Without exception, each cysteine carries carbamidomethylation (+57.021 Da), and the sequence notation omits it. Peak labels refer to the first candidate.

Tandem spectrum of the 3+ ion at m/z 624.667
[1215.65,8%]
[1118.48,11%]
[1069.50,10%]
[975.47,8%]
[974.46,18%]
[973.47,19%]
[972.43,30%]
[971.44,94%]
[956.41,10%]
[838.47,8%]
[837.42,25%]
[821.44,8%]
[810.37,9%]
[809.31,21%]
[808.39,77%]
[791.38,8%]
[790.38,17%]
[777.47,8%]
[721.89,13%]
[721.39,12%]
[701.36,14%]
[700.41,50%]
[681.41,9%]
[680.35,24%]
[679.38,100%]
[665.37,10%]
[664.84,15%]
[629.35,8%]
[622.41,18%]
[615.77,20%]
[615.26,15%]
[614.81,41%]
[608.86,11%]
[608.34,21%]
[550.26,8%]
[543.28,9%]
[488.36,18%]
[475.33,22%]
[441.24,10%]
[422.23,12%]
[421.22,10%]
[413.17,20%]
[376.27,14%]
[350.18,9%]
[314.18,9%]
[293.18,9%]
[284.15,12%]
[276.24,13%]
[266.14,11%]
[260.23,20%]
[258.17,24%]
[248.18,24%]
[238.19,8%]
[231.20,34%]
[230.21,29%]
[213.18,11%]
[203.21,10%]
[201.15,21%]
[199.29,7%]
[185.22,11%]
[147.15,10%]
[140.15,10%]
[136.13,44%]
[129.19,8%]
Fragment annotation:
mz,ion
147.15,y1
260.23,y2
488.36,y4
700.41,y6
837.42,y7
1215.65,y10
608.34,y10^2
664.84,y11^2
721.89,y12^2
821.44,y14^2
231.20,b2
129.19,y1-H2O
213.18,b2-H2O
284.15,b3-H2O
413.17,b4-H2O
203.21,a2
629.35,a6
701.36,y6 13C
838.47,y7 13C
Putative peptide: ETAEIILQHHPDVELK
Assignment confidence: almost certain, 99%
Modified residues: none
Explained intensity: 25%
Bond coverage: 9 of 15
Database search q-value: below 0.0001
Protein: Phosphoglycerate mutase (Tery_2181, Q113B2)
Residues: 297-312
Protein's organism: Trichodesmium erythraeum

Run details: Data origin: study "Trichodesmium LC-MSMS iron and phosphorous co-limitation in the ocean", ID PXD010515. Taxonomy: Trichodesmium erythraeum IMS101. Sample conditions: strain: IMS101. The digestion used trypsin. Spectrometer: Orbitrap Fusion. MS2 resolution: low (0.5 m/z tolerance).